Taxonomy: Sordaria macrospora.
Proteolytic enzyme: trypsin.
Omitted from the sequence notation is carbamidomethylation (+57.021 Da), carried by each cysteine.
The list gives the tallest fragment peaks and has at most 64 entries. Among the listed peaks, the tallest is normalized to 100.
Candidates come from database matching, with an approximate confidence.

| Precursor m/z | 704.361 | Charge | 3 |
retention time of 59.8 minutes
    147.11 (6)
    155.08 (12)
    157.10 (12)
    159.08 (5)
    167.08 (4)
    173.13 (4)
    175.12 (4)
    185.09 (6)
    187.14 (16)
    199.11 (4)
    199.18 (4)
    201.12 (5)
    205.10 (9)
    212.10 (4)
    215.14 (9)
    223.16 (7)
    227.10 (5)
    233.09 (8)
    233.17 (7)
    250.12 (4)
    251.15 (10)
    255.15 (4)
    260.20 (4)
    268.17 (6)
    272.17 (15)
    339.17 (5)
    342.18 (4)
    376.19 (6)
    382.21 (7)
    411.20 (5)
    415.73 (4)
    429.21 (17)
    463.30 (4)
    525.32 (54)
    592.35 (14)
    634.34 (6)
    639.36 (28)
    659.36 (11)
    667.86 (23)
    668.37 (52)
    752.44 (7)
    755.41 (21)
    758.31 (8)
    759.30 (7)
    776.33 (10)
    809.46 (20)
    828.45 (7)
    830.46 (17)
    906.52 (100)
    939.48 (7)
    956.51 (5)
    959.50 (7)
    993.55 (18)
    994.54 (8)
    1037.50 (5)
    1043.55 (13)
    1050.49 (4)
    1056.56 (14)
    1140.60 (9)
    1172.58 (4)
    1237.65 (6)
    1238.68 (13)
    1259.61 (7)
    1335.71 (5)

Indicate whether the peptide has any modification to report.
No reportable modification.

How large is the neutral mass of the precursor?
M = (m/z − 1.00728) × 3 = 2110.061 Da.

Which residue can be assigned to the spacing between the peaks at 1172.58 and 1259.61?
The gap is 87.03, which matches serine (S), residue mass 87.03.

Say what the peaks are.
147.11 [y1]; 187.14 [y3++]; 223.16 [a2]; 251.15 [b2]; 260.20 [y2]; 463.30 [b4]; 592.35 [b5]; 755.41 [b6]; 828.45 [y6]; 956.51 [y7]; 1043.55 [y8]; 1172.58 [y9]; 1259.61 [y10]

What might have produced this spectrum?
HIIVEYPSESQEYYILK (0.99)

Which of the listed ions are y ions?
y1, y2, y3, y6, y7, y8, y9 and y10.

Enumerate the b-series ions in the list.
b2, b4, b5 and b6.

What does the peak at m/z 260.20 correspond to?
Peak at m/z 260.20, assigned y2: the last 2 residues (LK), charge 1+.

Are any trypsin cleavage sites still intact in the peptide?
The peptide contains none.